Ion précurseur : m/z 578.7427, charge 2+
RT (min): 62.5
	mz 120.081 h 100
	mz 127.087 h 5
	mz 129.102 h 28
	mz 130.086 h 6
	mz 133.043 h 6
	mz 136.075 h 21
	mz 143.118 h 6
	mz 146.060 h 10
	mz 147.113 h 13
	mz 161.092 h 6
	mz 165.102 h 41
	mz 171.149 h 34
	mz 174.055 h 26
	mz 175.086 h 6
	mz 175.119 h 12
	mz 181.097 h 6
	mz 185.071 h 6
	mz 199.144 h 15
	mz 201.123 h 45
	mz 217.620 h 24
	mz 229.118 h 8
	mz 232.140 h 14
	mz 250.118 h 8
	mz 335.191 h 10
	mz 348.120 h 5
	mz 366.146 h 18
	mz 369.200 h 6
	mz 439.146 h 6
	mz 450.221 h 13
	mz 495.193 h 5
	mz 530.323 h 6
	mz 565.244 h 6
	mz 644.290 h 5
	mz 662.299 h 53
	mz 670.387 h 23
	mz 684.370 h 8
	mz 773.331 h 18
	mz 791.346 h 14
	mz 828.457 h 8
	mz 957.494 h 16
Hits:
  FW(+31.99)EPDDSTK, 90%
Elemental formula: C51H69N11O20 | Calculated mass: 1155.4720 Da | Error: -1.0 ppm | Bonds covered: 6 of 8 | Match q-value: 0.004 | From protein: Pumilio homolog 2 (PUM2, Q8TB72) | Position in protein: 24-32 | Order not shown by the fragments: F1-W2, S7-T8
Peak annotations: 120.081 immonium F; 129.102 y1-H2O; 130.086 y1-NH3; 147.113 y1; 335.191 y3; 366.146 b2; 450.221 y4; 495.193 b3; 565.244 y5; 644.290 y6-H2O; 662.299 y6; 773.331 y7-H2O; 791.346 y7

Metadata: Biological source: Homo sapiens. Sample conditions: material: CD4+ T helper cells (TH0 culture); treatment: UV crosslinking; extract: oligo-dT RNA interactome capture eluate, RNase treated. Digest: trypsin. For these measurements the instrument was Q Exactive HF and fragmentation was done by HCD.